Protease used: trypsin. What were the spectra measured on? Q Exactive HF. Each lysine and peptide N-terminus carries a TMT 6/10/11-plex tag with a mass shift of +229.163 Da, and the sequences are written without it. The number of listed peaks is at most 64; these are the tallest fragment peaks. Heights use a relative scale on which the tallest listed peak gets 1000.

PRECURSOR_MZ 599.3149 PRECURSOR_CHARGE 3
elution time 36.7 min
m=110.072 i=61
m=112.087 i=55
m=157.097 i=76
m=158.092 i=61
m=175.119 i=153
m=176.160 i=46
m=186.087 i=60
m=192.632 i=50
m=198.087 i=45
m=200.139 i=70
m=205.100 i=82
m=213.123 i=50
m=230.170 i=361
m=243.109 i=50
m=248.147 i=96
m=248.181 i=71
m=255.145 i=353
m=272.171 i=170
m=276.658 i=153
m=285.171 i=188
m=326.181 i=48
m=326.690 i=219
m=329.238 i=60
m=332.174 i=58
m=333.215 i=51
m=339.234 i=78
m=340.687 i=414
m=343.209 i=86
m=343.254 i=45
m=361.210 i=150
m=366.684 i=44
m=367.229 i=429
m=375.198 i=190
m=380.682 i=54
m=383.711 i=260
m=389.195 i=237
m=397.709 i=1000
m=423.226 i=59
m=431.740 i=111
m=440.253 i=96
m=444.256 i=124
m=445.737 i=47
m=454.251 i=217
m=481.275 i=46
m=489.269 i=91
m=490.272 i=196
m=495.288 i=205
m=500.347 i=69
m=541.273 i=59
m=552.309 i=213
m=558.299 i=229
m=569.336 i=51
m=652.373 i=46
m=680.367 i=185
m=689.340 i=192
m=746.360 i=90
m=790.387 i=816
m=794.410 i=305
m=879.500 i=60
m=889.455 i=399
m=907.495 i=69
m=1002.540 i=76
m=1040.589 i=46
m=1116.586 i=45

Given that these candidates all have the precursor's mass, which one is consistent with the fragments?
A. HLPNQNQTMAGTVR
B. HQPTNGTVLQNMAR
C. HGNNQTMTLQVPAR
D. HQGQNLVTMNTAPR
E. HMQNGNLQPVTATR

The answer is D. Counting the matched b and y ions gives 2 for A, 5 for B, 3 for C, 21 for D and 2 for E.

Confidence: 99%
Peak assignments: 110.072 (imm H), 112.087 (imm R-NH3), 158.092 (y1-NH3), 175.119 (y1), 186.087 (int QG), 230.170 (whole tag), 243.109 (int QN), 248.147 (b2^2), 255.145 (y2-NH3), 272.171 (y2), 276.658 (b3^2), 326.181 (y3-NH3), 332.174 (b4-NH3^2), 339.234 (a1), 340.687 (b4^2), 343.209 (y3), 367.229 (b1), 389.195 (b5-NH3^2), 397.709 (b5^2), 444.256 (y4), 445.737 (b6-NH3^2), 454.251 (b6^2), 495.288 (b2), 541.273 (y5-NH3), 552.309 (b3), 558.299 (y5), 652.373 (a4), 680.367 (b4), 689.340 (y6), 790.387 (y7), 794.410 (b5), 879.500 (a6), 889.455 (y8), 907.495 (b6), 1002.540 (y9), 1116.586 (y10)